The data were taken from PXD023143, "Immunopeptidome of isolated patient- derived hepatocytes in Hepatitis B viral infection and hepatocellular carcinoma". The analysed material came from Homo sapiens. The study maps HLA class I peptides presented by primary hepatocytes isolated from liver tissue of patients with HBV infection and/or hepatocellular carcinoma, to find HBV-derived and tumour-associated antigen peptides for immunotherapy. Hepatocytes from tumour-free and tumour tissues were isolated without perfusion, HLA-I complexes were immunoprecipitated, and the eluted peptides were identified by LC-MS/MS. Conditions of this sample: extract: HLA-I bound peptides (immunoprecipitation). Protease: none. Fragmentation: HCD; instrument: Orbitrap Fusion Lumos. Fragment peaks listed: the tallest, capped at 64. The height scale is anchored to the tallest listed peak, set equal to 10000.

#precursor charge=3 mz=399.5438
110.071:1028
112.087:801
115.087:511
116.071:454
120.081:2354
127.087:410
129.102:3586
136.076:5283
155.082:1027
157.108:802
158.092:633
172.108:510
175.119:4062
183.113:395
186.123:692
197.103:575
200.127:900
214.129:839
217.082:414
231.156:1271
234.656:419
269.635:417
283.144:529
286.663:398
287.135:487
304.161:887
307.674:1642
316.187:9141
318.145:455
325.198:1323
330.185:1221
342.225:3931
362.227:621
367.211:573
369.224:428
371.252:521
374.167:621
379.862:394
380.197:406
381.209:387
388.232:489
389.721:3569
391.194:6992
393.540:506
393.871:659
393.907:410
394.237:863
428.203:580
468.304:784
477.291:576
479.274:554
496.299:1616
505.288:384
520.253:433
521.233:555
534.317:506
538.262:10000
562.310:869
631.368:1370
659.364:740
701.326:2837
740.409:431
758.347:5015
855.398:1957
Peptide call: RGKPGYFSER 99%
Modified residues: none | Elemental formula: C53H81N17O15 | Theoretical neutral mass: 1195.6098 Da | Explained intensity: 66% | Backbone bonds with an ion: 8 of 9 | From protein: ATP-dependent RNA helicase DDX3Y (DDX3Y, O15523) | Location: 78-87 | Observed mass: 1195.610 Da | Order not fixed by the main ion series: R1-G2
Matched peaks: 112.087 imm(R-17) | 120.081 imm(F) | 127.087 int. PG-28 | 136.076 imm(Y) | 155.082 int. PG | 157.108 y1-18 | 158.092 y1-17 | 175.119 y1 | 186.123 int. GK | 197.103 b2-17 | 214.129 b2 | 217.082 int. SE | 269.635 y4(2+) | 287.135 y2-17 | 304.161 y2 | 318.145 int. PGY | 325.198 b3-17 | 330.185 b6(2+) | 342.225 b3 | 374.167 y3-17 | 391.194 y3 | 393.540 prec-18(3+) | 393.871 prec-17(3+) | 428.203 y7(2+) | 468.304 a5 | 479.274 b5-17 | 496.299 b5 | 520.253 y4-18 | 521.233 y4-17 | 538.262 y4 | 631.368 a6 | 659.364 b6 | 701.326 y5 | 758.347 y6 | 855.398 y7